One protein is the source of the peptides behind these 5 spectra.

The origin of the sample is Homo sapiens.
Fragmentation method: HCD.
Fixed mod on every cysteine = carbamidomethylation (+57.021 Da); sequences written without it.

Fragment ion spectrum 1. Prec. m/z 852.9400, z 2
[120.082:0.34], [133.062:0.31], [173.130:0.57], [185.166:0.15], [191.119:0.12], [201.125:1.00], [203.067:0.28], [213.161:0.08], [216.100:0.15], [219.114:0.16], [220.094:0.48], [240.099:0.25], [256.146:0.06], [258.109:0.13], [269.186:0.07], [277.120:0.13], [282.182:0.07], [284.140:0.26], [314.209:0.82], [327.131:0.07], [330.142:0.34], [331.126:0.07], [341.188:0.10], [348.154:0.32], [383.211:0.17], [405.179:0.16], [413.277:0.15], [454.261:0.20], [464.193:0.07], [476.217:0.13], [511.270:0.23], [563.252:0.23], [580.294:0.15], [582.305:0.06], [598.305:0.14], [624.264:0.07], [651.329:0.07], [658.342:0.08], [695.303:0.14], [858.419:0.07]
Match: SIIVSAGPWVAFEQSN (firm)
Peaks accounted for:
F immonium	120.08
y1+	133.06
a2+	173.13
int. IV-CO	185.17
int. AF-CO	191.12
b2+	201.13
y2-NH3+	203.07
int. IV	213.16
int. QS	216.10
int. AF	219.11
y2+	220.09
int. EQ-H2O	240.10
int. PW-CO	256.15
int. EQ	258.11
int. FE	277.12
int. PW	284.14
b3+	314.21
y3-H2O+	330.14
y3-NH3+	331.13
y3+	348.15
int. PWV	383.21
int. FEQ	405.18
b4+	413.28
int. AFEQ	476.22
y5+	624.26
y6+	695.30

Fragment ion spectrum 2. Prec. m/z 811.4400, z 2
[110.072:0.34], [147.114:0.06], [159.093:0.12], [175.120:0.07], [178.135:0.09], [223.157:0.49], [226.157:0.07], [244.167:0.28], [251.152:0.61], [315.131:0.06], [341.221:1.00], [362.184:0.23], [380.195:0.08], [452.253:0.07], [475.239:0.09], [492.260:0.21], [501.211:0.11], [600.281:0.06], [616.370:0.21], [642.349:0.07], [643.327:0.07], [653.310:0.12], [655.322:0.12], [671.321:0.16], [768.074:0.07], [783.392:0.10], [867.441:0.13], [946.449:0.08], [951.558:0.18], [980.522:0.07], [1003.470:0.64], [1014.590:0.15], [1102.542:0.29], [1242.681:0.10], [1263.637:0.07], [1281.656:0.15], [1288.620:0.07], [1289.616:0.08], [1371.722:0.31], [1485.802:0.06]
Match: HLEGSFPVLATEPPK (firm)
Peaks accounted for:
H immonium	110.07
y1+	147.11
a2+	223.16
y2-H2O+	226.16
y2+	244.17
b2+	251.15
y3+	341.22
b3-H2O+	362.18
b3+	380.20
y4-H2O+	452.25
y6+	642.35
a6+	643.33
b6-H2O+	653.31
b6+	671.32
b8+	867.44
y9+	951.56
b9+	980.52
y12+	1242.68
b12-H2O+	1263.64
b12+	1281.66
y13+	1371.72

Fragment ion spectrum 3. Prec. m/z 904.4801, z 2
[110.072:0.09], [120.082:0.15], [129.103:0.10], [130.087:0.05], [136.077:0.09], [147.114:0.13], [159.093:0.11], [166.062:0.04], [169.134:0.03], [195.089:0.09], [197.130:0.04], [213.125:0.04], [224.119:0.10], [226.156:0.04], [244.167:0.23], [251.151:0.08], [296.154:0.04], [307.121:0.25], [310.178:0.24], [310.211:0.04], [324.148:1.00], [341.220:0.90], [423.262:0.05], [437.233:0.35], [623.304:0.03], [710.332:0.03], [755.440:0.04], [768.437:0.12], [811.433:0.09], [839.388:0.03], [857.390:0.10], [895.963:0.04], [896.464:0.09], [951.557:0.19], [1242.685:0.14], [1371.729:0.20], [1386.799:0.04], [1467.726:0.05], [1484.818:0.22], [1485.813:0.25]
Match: WHLEGSFPVLATEPPK (firm)
Peaks accounted for:
H immonium	110.07
F immonium	120.08
y1-H2O+	129.10
y1-NH3+	130.09
y1+	147.11
W immonium	159.09
int. PV-CO	169.13
int. PV	197.13
y2-H2O+	226.16
y2+	244.17
int. HL	251.15
a2+	296.15
b2+	324.15
y3+	341.22
b3+	437.23
b5+	623.30
b6+	710.33
y7+	755.44
y15++	811.43
b7-H2O+	839.39
b7+	857.39
p-NH3++	895.96
y9+	951.56
y12+	1242.69
y13+	1371.73
b13+	1467.73
y14+	1484.82
y14+ isotope	1485.81

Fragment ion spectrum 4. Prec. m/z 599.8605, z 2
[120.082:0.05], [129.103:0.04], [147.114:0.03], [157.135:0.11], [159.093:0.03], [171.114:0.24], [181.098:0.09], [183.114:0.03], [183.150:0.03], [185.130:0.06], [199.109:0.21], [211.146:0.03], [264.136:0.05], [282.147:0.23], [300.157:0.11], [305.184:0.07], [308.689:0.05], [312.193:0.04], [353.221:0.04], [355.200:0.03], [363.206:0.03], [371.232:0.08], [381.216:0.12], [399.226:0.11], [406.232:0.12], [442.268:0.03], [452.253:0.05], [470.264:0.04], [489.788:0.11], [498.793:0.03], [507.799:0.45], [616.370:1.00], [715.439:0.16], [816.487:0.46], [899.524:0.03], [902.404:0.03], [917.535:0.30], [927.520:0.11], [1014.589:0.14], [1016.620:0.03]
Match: LAPTTVPITSAK (firm)
Peaks accounted for:
y1-H2O+	129.10
y1+	147.11
a2+	157.14
int. PT-CO	171.11
int. PT-H2O	181.10
int. PI-CO	183.15
b2+	185.13
int. PT	199.11
int. PI	211.15
int. PTT-H2O	282.15
int. PTT	300.16
y3+	305.18
y6++	308.69
int. PIT	312.19
int. PTTV	399.23
y4+	406.23
int. PITSA	470.26
y10-H2O++	498.79
y10++	507.80
y6+	616.37
y7+	715.44
y8+	816.49
y9-H2O+	899.52
y9+	917.54
y10+	1014.59

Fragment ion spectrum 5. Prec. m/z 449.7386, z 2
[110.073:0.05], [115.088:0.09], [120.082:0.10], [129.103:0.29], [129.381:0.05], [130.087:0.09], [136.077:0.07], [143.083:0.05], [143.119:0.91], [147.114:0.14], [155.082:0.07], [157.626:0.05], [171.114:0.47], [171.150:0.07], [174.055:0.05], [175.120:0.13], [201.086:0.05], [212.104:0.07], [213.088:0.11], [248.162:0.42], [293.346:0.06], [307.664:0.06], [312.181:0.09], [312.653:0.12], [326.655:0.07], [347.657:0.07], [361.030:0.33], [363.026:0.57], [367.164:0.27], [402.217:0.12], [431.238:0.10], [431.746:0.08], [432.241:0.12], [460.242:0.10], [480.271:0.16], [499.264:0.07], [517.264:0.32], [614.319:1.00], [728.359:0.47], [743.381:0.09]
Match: AVNPGPDTK (firm)
Peaks accounted for:
y1-H2O+	129.10
y1-NH3+	130.09
a2+	143.12
y1+	147.11
int. PG	155.08
b2+	171.11
int. NP	212.10
int. PD	213.09
y2+	248.16
y6++	307.66
int. PGPD	367.16
y4+	460.24
y5+	517.26
y6+	614.32
y7+	728.36

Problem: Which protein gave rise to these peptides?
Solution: Beta-crystallin B1 (CRYBB1, P53674).

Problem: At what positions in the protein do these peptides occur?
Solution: AVNPGPDTK (14-22), LAPTTVPITSAK (39-50), SIIVSAGPWVAFEQSN (93-108), WHLEGSFPVLATEPPK (237-252), HLEGSFPVLATEPPK (238-252).

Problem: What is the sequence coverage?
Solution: 53 of 252 amino acid residues (21%).